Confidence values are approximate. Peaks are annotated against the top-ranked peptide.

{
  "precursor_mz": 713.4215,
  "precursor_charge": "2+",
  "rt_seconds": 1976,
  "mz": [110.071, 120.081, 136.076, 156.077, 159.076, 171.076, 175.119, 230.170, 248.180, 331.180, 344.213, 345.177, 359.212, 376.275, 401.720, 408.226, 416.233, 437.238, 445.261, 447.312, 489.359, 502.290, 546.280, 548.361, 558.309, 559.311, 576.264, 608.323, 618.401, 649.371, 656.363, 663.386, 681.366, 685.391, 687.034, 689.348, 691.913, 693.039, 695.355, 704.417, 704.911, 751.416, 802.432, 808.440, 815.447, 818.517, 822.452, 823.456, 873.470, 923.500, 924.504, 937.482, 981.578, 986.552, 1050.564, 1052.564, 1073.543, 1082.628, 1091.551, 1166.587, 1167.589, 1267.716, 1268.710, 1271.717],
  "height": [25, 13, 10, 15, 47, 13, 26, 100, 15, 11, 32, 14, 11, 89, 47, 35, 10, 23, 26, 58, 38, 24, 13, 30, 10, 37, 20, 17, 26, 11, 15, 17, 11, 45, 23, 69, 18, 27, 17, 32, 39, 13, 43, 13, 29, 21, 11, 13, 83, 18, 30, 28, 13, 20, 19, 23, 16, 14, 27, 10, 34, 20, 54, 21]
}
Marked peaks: 376.275 [y1 +K[+229.1629]], 489.359 [y2 +I], 618.401 [y3 +E], 818.517 [y5 +SI], 981.578 [y6 +Y], 1082.628 [y7 +T], 344.213 [b1 +[+229.1629]-N], 445.261 [b2 +T], 608.323 [b3 +Y], 695.355 [b4 +S], 808.440 [b5 +I], 937.482 [b6 +E], 1050.564 [b7 +I], 704.417 [precursor-H2O²⁺], 704.911 [precursor-NH3²⁺], 136.076 [imm Y], 230.170 [whole tag]
Candidate: [+229.1629]-NTYSIEIK[+229.1629] - very high, 99%
Modified residues: a TMT 6/10/11-plex tag on the N-terminus and a TMT 6/10/11-plex tag on K8 | Chemical formula: C59[13C]8H110N12[15N]2O19 | Calculated mass: 1424.8281 Da | Precursor error: +0.3 ppm | Explained intensity: 31% | Bond coverage: 7 of 7 | Observed mass: 1424.828 Da | Residues the ladder does not order: none

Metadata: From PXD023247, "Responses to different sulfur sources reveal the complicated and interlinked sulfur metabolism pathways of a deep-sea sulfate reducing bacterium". In terms of species, the sample is from Oceanidesulfovibrio marinus. A sulfate-reducing bacterium isolated from deep-sea cold seep sediment was grown in sulfate-reducing medium with different added sulfur sources (sulfate, thiosulfate, sulfite, sulfide) or incubated in situ at a cold seep versus the laboratory, and its proteome was compared by TMT-labelled quantitative proteomics. The runs are high-pH reverse-phase fractions of a pooled TMT-labelled peptide mixture. Conditions of this sample: run type: fraction series; strain: CS1; material: cells. Proteolytic enzyme: trypsin. The measurements used Q Exactive Plus as the mass spectrometer and HCD for fragmentation.